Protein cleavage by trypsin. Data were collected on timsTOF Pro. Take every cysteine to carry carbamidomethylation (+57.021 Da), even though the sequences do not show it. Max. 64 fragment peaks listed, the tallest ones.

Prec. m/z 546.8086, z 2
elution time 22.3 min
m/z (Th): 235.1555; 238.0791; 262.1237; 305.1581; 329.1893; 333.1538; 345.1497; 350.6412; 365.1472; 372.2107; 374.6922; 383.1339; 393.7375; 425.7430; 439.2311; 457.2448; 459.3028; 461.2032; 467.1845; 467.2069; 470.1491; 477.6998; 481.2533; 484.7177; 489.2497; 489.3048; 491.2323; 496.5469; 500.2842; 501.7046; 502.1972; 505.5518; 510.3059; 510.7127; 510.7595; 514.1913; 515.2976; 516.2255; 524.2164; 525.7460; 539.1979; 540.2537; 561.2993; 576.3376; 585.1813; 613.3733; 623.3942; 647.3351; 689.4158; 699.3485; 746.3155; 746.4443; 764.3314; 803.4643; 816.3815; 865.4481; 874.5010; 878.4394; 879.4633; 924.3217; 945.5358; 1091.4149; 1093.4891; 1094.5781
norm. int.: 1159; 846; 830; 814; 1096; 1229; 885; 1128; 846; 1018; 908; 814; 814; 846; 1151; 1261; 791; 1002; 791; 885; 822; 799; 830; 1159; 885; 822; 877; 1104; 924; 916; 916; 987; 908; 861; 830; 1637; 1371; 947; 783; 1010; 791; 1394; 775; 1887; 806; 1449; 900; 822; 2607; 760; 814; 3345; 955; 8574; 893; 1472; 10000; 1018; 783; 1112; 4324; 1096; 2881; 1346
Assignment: FAAGGISAAISK
Confidence in the match: high
Mods: none | Monoisotopic mass: 1091.5975 Da | Mass error: +4.7 ppm | Backbone bonds with an ion: 7 of 11 | Peptide ends: one end was not made by the enzyme | Residues whose order the peaks leave open: A8-K12
Peak labels: [(489.3048, "y5+"), (576.3376, "y6+"), (689.4158, "y7+"), (746.4443, "y8+"), (803.4643, "y9+"), (874.5010, "y10+"), (945.5358, "y11+")]